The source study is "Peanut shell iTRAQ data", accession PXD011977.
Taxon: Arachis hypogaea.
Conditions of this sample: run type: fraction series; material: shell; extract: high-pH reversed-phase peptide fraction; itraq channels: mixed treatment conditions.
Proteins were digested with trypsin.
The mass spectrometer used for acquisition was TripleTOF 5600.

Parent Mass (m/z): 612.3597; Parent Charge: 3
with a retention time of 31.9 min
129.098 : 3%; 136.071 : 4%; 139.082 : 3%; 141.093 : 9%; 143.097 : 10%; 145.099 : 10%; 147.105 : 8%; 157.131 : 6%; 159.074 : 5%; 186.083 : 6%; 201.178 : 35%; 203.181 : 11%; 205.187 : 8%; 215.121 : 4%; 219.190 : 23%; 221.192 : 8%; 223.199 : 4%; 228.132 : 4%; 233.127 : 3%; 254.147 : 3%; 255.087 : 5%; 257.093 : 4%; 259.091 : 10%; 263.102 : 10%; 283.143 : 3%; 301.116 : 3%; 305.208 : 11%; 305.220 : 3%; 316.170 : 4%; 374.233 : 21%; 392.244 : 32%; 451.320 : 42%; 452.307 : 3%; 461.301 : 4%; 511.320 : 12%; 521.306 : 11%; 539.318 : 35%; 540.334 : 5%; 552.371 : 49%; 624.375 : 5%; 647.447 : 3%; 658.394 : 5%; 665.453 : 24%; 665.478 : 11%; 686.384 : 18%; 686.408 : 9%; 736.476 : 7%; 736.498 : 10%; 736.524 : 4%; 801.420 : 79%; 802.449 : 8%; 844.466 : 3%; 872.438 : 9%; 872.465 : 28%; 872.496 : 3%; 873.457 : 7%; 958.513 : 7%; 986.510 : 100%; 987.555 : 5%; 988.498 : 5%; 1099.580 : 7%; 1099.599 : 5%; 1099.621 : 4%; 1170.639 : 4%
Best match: (+304.21)-SFFDANLALTK(+304.21) [99%]
Modified residues: an iTRAQ 8-plex tag on the N-terminus and an iTRAQ 8-plex tag on K11
Theoretical neutral mass: 1834.0450 Da
Precursor mass error: +6.7 ppm
Cleavages seen: 10 of 10
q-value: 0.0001
Precursor neutral mass: 1834.057 Da
Residues the ladder does not order: none
Peaks accounted for: internal DAN (301.12), b1 (392.24), y1 (451.32), a2 (511.32), b2-H2O (521.31), b2 (539.32), y2 (552.37), y3-H2O (647.45), a3 (658.39), y3 (665.45), b3 (686.38), y4 (736.50), b4 (801.42), b5 (872.44), b6 (986.51), b7 (1099.58)